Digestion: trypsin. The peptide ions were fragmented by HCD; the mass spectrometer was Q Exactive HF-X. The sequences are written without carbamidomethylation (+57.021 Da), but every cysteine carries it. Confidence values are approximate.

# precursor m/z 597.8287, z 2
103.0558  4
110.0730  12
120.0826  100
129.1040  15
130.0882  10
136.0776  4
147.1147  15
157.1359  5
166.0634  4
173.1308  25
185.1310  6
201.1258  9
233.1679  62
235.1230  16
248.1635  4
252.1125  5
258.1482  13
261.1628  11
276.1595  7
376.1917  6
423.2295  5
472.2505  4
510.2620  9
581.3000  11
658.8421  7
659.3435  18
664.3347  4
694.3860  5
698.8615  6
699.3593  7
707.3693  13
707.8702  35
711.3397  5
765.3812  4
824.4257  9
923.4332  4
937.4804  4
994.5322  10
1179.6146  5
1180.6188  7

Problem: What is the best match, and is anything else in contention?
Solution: TVGIIYNASEK
Conf.: very high, 99%

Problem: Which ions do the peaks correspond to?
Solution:
* 129.1040 = y1-H2O
* 130.0882 = y1-NH3
* 136.0776 = imm. Y
* 147.1147 = y1
* 173.1308 = a2
* 201.1258 = b2
* 258.1482 = b3
* 276.1595 = y2
* 711.3397 = y6
* 824.4257 = y7
* 994.5322 = y9
Apparently also in the isolation window: FIDPHNKNELASFEK, 3+, precursor 596.98. Ions: b2 261.1628, b3 376.1917, y3 423.2295, y4 510.2620, y5 581.3000, y6 694.3860, y8 937.4804, y10 1179.6146